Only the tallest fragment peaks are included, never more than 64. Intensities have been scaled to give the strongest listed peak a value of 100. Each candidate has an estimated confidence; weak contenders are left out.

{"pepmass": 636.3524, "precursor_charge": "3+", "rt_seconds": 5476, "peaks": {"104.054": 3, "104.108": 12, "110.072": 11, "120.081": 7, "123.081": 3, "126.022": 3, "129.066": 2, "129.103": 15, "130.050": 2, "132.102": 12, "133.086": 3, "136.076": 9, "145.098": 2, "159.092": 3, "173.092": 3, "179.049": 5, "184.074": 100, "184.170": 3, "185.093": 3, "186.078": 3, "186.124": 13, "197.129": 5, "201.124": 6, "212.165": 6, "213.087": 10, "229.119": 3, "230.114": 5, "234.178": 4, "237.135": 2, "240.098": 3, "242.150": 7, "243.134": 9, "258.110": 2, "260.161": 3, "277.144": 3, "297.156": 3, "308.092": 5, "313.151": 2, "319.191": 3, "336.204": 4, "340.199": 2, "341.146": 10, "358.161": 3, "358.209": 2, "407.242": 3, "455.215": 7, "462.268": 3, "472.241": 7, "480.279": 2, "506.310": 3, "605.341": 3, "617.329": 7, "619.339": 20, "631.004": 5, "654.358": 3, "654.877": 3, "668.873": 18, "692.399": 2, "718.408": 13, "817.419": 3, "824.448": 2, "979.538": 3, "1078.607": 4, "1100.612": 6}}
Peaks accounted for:
110.072 → immonium H
132.102 → y1
136.076 → immonium Y
145.098 → a2
173.092 → b2
230.114 → b3
242.150 → y2-18
243.134 → y2-17
260.161 → y2
297.156 → internal PAQ
336.204 → internal VHV
340.199 → b4-18
341.146 → internal PDQ
358.161 → y3-17
358.209 → b4
407.242 → internal AVHV
455.215 → y4-17
472.241 → y4
619.339 → b12^2+
654.358 → b7
668.873 → b13^2+
718.408 → b14^2+
817.419 → b8
824.448 → b16^2+
1100.612 → b11
Suggested sequence: ATGKPAQYIAVHVVPDQL [99%]
Modifications: none
Molecular formula: C87H139N23O25
Precursor mass error: +2.2 ppm
Intensity explained: 39%
Bond coverage: 11 of 17
Species: Mus musculus
Precursor neutral mass: 1906.035 Da

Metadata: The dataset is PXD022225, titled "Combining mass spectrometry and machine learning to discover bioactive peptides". Species: Mus musculus. Take into account that no protease digestion was applied to these peptides. Fragmentation by HCD.